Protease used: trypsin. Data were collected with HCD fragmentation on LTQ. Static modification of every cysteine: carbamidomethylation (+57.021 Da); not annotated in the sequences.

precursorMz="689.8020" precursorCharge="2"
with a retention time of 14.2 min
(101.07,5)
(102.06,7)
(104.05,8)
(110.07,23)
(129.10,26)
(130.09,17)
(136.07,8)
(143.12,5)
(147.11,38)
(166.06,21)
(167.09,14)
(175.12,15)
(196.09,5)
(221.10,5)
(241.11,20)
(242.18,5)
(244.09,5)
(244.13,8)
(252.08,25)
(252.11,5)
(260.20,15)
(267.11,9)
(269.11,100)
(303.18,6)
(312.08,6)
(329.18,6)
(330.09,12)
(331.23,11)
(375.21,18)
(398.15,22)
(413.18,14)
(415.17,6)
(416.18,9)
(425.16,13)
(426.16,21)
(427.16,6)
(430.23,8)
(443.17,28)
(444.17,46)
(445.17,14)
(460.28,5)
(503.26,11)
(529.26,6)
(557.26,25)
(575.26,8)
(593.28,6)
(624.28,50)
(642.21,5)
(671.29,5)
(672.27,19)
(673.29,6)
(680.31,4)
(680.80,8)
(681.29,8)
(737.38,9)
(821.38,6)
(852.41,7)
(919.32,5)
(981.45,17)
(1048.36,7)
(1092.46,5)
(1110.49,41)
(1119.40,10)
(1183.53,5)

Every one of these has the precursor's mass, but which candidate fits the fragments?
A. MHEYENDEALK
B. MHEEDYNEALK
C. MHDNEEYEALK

Candidate B. Per candidate, the matched b and y ions number 12 for A, 15 for B and 10 for C.

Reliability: 99%
Ion assignments: 147.11 [y_1+], 260.20 [y_2+], 331.23 [y_3+], 460.28 [y_4+], 737.38 [y_6+], 852.41 [y_7+], 981.45 [y_8+], 1110.49 [y_9+], 624.28 [y_10++], 269.11 [b_2+], 398.15 [b_3+], 642.21 [b_5+], 919.32 [b_7+], 1048.36 [b_8+], 1119.40 [b_9+], 129.10 [y_1-H2O+], 130.09 [y_1-NH3+], 242.18 [y_2-H2O+], 241.11 [a_2+], 680.80 [precursor-H2O++], 244.09 [internal-NE], 267.11 [internal-HE], 102.06 [imm(E)], 104.05 [imm(M)], 110.07 [imm(H)], 136.07 [imm(Y)], 681.29 [precursor-H2O++ isotope]